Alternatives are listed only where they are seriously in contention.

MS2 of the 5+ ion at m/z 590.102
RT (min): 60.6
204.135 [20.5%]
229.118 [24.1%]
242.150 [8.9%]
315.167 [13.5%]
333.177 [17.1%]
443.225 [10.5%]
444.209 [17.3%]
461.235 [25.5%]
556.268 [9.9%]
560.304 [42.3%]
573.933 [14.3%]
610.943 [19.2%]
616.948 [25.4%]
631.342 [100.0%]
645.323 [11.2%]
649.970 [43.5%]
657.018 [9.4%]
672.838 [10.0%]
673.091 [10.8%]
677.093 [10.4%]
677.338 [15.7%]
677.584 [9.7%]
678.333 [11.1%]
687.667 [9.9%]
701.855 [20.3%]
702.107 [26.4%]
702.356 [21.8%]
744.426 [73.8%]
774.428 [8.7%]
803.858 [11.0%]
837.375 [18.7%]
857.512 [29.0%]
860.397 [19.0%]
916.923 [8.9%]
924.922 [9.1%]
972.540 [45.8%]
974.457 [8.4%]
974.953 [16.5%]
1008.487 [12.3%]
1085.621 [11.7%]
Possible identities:
#1 (+43.01)-VVEINHEDLGHDHVSHLDILAVQEGK [90%]
Chemical formula: C127H200N38O43; Theoretical neutral mass: 2945.4631 Da; Protein's organism: Homo sapiens; Order not shown by the fragments: V1-V2, E3-H16, G25-K26
Explained peaks: y2 at 204.135, int(VE) at 229.118, b2 at 242.150, y3-H2O at 315.167, y3 at 333.177, y4-H2O at 443.225, y4-NH3 at 444.209, y4 at 461.235, y5 at 560.304, y6 at 631.342, y7 at 744.426, y8 at 857.512, y9 at 972.540, y10 at 1085.621

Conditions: Species of origin: Homo sapiens. Recorded for this sample: strain: U2OS; treatment: hydroxyurea; time: 2 h; extract: His10-SUMO-2 conjugate purification (denaturing). Enzyme: trypsin. The spectra were recorded with HCD fragmentation.